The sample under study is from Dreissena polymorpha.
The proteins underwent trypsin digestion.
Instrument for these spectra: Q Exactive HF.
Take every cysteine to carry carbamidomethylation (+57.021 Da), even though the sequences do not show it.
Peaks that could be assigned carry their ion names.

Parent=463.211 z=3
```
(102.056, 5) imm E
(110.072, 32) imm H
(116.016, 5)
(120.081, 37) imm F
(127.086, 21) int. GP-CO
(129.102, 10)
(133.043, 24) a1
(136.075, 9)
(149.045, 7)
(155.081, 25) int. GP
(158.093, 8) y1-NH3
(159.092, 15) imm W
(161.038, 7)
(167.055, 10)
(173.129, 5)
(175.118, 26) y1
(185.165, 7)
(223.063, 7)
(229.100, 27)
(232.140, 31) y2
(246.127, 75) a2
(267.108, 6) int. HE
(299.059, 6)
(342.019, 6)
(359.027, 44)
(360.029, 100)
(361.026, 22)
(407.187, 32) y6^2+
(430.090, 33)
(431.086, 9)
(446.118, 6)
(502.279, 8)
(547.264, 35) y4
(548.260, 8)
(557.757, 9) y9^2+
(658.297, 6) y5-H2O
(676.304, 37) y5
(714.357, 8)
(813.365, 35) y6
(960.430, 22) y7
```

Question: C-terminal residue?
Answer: Arginine (R)

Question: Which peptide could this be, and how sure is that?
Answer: CLGPFHEWEGR
Conf.: 99%

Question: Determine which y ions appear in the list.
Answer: y1, y2, y4, y5, y6, y7 and y9.

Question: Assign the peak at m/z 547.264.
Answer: The peak at m/z 547.264 is the ion y4, which here means the last 4 residues (WEGR), charge 1+.

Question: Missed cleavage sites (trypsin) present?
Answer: Count: 0.